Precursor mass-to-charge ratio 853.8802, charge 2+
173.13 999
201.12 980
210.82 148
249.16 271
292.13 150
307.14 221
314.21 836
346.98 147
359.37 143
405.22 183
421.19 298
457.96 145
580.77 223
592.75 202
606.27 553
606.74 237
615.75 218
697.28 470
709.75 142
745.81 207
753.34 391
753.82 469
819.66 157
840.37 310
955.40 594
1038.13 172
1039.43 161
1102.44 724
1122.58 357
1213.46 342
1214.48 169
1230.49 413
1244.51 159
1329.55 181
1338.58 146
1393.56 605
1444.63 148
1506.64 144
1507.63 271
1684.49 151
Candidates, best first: {"TVLYQM(+15.99)DSFGQNC(+57.02)K": "secure, 99%"}
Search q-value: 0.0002
Protein's organism: Dehalococcoides mccartyi
Neutral mass: 1705.746 Da
Stretches of unproven order: T1-V2, G10-Q11, C13-K14
Interpreted peaks: 173.13 (a2+), 201.12 (b2+), 292.13 (int(YQ)), 307.14 (y2+), 314.21 (b3+), 405.22 (int(LYQ)), 421.19 (y3+), 606.27 (y5+), 606.74 (y10-H2O++), 615.75 (y10++), 697.28 (y11++), 753.34 (y6+), 753.82 (y12++), 840.37 (y7+), 955.40 (y8+), 1102.44 (y9+), 1213.46 (y10-NH3+), 1230.49 (y10+), 1329.55 (y11-CH4SO+), 1393.56 (y11+), 1506.64 (y12+)

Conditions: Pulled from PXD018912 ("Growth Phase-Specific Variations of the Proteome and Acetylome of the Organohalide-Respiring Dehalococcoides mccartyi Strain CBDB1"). The sample comes from Dehalococcoides mccartyi CBDB1. Experimental condition: strain: CBDB1; material: cells; medium: carbonate-buffered synthetic medium with acetate, hydrogen and 1,2,3-trichlorobenzene. The protease used was trypsin.